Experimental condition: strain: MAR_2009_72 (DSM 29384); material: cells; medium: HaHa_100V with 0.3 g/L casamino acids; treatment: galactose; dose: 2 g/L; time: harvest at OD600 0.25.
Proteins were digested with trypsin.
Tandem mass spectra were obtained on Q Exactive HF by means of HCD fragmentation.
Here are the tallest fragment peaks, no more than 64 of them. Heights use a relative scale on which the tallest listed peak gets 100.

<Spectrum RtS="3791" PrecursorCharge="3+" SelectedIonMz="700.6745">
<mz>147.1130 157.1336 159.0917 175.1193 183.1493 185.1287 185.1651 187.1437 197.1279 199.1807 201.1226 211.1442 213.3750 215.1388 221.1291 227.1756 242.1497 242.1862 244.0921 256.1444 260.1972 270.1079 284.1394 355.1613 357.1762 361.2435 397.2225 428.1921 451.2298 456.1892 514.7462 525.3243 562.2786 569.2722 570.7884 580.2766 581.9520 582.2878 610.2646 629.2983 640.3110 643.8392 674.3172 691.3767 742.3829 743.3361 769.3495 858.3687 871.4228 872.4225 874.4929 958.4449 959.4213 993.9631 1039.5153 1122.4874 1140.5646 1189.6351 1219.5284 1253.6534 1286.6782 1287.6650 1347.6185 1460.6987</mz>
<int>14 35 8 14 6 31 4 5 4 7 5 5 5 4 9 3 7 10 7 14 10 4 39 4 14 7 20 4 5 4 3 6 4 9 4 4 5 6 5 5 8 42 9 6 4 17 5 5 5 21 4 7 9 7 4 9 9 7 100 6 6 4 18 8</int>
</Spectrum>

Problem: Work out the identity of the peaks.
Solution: y1 +R = 175.1193; y3 +FE = 451.2298; y4 +E = 580.2766; y5 +Y = 743.3361; y6 +D = 858.3687; y7 +T = 959.4213; y8 +Y = 1122.4874; y9 +P = 1219.5284; y9++ = 610.2646; y10 +K = 1347.6185; y10++ = 674.3172; y11 +L = 1460.6987; y13++ +PW = 872.4225; y15++ +GD = 958.4449; y16++ +A = 993.9631; b2 +LA = 185.1287; b3 +G = 242.1497; b4 +D = 357.1762; b6 +PW = 640.3110; a2 = 157.1336; internal LK = 242.1862; internal AGD = 244.0921; internal PW-CO = 256.1444; internal GDP = 270.1079; internal PW = 284.1394; internal PWL = 397.2225; internal GDPW = 456.1892; imm W = 159.0917

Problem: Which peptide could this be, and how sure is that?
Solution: LAGDPWLKPYTDYEFER
ID confidence: 0.99